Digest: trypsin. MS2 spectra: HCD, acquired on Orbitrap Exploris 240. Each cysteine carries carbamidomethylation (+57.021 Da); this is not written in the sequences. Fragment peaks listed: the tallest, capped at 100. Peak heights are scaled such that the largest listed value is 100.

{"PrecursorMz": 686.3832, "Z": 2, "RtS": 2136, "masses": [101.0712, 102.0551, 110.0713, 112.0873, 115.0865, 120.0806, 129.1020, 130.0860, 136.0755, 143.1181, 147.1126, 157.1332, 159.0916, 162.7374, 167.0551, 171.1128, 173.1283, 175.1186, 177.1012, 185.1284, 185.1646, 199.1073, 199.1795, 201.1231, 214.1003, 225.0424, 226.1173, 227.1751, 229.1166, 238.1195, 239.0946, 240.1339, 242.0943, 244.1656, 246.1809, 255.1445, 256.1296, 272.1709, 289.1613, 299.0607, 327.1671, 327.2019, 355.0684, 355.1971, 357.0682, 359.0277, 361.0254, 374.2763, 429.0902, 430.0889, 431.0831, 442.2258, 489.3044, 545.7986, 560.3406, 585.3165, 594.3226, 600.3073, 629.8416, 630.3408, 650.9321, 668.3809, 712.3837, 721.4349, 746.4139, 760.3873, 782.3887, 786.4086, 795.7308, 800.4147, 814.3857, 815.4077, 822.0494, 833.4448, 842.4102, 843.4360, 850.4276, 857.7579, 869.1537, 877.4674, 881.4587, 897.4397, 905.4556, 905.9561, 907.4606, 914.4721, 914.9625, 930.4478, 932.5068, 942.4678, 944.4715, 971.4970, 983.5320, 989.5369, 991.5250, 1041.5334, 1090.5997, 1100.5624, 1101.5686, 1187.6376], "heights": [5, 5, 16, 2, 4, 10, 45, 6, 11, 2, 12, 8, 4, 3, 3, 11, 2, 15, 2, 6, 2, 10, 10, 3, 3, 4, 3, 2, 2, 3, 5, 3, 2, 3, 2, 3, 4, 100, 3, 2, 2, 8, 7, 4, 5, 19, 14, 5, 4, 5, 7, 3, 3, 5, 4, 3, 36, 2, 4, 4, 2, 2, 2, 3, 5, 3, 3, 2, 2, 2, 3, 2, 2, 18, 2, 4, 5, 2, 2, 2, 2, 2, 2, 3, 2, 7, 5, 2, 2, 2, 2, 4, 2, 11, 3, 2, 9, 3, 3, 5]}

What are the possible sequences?
LAPTGVSWADKVK - 0.99

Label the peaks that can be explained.
129.1020 -> y1-H2O; 130.0860 -> y1-NH3; 147.1126 -> y1; 157.1332 -> a2; 159.0916 -> W immonium; 185.1284 -> b2; 238.1195 -> internal-PTG-H2O; 246.1809 -> y2; 256.1296 -> internal-PTG; 327.1671 -> internal-APTG; 355.1971 -> internal-PTGV; 374.2763 -> y3; 442.2258 -> internal-PTGVS; 489.3044 -> y4; 545.7986 -> y10^2+; 560.3406 -> y5; 585.3165 -> y11-H2O^2+; 594.3226 -> y11^2+; 629.8416 -> y12^2+; 630.3408 -> y12^2+ isotope; 746.4139 -> y6; 833.4448 -> y7; 932.5068 -> y8; 989.5369 -> y9; 1090.5997 -> y10; 1187.6376 -> y11

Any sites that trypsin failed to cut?
1 (after K11).

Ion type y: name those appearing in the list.
y1, y2, y3, y4, y5, y6, y7, y8, y9, y10, y11 and y12.

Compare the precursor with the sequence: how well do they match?
Error in ppm: -2.9 (calculated m/z 686.3852).

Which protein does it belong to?
S phase cyclin A-associated protein in the endoplasmic reticulum (SCAPER, Q9BY12), residues 215 to 227.